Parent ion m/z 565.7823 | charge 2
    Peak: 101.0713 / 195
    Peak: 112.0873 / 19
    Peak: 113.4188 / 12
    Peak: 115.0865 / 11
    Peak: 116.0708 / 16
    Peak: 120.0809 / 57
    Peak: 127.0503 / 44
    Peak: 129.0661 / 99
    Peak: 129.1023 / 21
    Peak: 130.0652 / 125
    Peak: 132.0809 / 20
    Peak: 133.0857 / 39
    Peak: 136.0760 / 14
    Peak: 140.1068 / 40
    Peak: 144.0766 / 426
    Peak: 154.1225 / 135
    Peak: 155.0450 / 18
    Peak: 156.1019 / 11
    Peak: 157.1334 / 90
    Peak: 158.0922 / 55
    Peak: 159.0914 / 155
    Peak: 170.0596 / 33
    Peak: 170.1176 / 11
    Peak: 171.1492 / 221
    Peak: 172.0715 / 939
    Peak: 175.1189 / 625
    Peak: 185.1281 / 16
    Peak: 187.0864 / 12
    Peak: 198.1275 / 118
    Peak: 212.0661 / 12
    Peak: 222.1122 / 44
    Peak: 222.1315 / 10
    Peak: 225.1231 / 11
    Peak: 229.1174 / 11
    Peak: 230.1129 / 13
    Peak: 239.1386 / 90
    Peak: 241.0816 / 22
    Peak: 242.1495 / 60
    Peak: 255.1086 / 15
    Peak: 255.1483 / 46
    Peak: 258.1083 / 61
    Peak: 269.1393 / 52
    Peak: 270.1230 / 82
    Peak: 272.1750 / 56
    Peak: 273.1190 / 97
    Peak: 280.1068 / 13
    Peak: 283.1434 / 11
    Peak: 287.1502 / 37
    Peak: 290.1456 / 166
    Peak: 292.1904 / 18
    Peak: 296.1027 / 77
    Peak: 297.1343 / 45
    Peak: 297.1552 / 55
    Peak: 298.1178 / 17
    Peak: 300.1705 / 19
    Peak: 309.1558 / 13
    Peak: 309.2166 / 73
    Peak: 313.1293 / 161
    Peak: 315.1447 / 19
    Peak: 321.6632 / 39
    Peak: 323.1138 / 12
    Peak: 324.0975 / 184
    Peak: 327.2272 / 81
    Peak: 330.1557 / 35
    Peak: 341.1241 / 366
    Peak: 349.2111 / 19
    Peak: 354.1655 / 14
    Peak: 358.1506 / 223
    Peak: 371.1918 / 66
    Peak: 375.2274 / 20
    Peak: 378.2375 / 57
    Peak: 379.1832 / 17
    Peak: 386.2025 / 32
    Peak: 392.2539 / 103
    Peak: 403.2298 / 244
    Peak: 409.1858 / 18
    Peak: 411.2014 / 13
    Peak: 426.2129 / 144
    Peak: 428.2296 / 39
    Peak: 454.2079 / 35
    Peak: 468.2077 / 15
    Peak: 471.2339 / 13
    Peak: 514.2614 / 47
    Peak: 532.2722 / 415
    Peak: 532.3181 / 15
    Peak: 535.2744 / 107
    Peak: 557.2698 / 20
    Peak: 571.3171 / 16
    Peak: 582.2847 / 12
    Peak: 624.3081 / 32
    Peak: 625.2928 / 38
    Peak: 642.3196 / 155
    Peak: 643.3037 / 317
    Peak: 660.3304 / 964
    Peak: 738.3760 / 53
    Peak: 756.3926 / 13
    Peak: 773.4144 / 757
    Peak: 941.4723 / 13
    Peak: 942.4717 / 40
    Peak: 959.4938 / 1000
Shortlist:
- (carb)-QWLQEIDR (probable, 90%)
Precursor mass error: -1.4 ppm | Matched intensity: 72% | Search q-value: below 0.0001 | Observed mass: 1129.550 Da | Order not fixed by the main ion series: none
Annotated peaks: y7 at 959.4938, y5 at 660.3304, b1 at 172.0715, y6 at 773.4144, y1 at 175.1189, a1 at 144.0766, y4 at 532.2722, b2-NH3 at 341.1241, y5-NH3 at 643.3037, y3 at 403.2298, b2 at 358.1506, imm. Q at 101.0713, y2 at 290.1456, y5-H2O at 642.3196, imm. W at 159.0914, y2-NH3 at 273.1190, LQE internal at 371.1918, QE internal at 258.1083, LQ internal at 242.1495, WL-CO internal at 272.1750, y1-NH3 at 158.0922, y4-H2O at 514.2614, y7-NH3 at 942.4717, y5-H2O++ at 321.6632, WLQ internal at 428.2296, b3-NH3 at 454.2079, a2 at 330.1557, y3-NH3 at 386.2025, prec-NH3++ at 557.2698, WL internal at 300.1705, imm. R-NH3 at 112.0873, b3 at 471.2339, y6-NH3 at 756.3926, QE-CO internal at 230.1129, ID internal at 229.1174

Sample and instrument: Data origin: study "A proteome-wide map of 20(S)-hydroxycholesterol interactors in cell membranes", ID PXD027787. Sample species: Mus musculus. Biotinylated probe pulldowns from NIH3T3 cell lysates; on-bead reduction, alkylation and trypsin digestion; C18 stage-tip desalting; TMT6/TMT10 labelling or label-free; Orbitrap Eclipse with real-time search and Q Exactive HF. Experimental condition: strain: NIH3T3; material: cell lysate; extract: biotinylated 20(S)-hydroxycholesterol probe pulldown. Protease: trypsin. Fragmentation by HCD.